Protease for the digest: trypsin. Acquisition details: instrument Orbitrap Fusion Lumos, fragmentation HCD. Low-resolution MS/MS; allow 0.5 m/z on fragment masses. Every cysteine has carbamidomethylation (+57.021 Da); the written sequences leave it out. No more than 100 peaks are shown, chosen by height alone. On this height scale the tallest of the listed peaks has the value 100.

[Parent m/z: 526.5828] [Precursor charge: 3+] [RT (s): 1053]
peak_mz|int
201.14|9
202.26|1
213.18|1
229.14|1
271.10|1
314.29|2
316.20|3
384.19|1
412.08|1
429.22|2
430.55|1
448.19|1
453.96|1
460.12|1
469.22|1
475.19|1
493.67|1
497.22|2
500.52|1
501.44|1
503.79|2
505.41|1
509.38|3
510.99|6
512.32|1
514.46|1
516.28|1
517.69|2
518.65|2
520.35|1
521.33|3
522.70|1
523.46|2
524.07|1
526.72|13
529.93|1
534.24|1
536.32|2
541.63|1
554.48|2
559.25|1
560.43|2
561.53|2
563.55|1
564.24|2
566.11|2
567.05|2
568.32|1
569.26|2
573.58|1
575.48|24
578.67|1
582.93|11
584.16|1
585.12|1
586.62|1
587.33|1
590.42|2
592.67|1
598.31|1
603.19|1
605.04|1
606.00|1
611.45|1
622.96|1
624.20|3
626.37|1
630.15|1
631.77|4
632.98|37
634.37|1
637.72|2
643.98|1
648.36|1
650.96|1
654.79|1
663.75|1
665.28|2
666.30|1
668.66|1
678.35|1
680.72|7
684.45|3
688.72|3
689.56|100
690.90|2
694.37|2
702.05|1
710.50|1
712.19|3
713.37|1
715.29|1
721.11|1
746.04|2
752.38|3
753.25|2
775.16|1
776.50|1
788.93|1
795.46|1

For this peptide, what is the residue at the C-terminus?
R (arginine).

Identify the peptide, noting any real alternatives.
* SILDECNDRVNSR (99%)

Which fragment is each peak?
316.20,y5++
510.99,y8++ +CND
575.48,y9++ +E
632.98,y10++ +D
689.56,y11++ +L
201.14,b2 +SI

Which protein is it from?
Cytochrome b-c1 complex subunit 6 (CELE_T27E9.2, O45864), residues 32 to 44.

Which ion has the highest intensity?
Peak m/z 689.56 -> y11++: the last 11 residues (LDECNDRVNSR), charge 2+.